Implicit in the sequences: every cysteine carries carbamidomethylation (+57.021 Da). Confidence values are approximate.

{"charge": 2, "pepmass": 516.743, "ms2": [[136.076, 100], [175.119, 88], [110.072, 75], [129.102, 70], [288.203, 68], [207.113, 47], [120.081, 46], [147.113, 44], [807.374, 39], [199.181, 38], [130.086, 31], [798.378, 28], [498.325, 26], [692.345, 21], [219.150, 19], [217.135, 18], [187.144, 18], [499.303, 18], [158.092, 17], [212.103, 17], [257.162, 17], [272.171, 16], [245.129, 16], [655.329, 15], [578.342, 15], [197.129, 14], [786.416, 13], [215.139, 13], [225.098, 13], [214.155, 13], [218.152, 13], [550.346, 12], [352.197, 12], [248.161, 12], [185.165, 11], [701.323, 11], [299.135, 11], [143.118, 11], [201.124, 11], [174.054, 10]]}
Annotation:
- y1, 147.113
- y5, 701.323
- y6, 798.378
- y1-H2O, 129.102
- y1-NH3, 130.086
- a2, 207.113
- internal PNS, 299.135
- Imm-Y, 136.076
Likeliest peptide: AYPNSYW(kyn)K
Probability correct: 0.35
Competing matches: something unlisted - 0.65
Neutral mass: 1031.471 Da

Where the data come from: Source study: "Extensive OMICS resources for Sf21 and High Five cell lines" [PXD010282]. Species in the dataset: Spodoptera frugiperda and Trichoplusia ni. Digest: trypsin. The peak lists were processed by MaxQuant, which moves fragments of known charge to their 1+ m/z.